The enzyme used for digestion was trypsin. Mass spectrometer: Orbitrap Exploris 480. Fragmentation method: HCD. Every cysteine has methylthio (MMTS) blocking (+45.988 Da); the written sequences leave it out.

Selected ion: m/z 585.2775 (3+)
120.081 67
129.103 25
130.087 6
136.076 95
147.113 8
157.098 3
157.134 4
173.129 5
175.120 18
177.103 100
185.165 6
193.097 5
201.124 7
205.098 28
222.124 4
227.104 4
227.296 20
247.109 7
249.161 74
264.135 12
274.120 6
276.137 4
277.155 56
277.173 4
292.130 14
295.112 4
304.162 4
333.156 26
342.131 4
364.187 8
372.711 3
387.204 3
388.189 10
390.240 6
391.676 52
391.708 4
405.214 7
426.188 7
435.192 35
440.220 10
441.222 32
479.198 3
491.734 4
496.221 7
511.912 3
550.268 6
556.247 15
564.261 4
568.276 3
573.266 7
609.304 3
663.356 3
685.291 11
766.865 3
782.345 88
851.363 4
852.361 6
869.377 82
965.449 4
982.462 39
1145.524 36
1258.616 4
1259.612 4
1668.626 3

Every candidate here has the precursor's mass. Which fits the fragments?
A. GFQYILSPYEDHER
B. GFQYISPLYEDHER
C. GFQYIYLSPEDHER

Choose C, GFQYIYLSPEDHER.

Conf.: confident
What each peak is:
mz,ion
120.081,imm(F)
136.076,imm(Y)
173.129,int LS-CO
175.120,y1
177.103,a2
201.124,int LS
205.098,b2
227.104,int PE
249.161,int YI-CO
264.135,int QY-CO
276.137,int FQ
277.155,int YI
292.130,int QY
304.162,y2
333.156,b3
342.131,int PED
364.187,int YLS
390.240,int IYL
391.676,y6++
405.214,int QYI
426.188,y7-H2O++
435.192,y7++
440.220,int YIY
441.222,y3
479.198,b4-NH3
491.734,y8++
496.221,b4
556.247,y4
564.261,y9-H2O++
568.276,int QYIY
573.266,y9++
609.304,b5
685.291,y5
782.345,y6
851.363,y7-H2O
869.377,y7
982.462,y8
1145.524,y9
1258.616,y10
1259.612,y10 isotope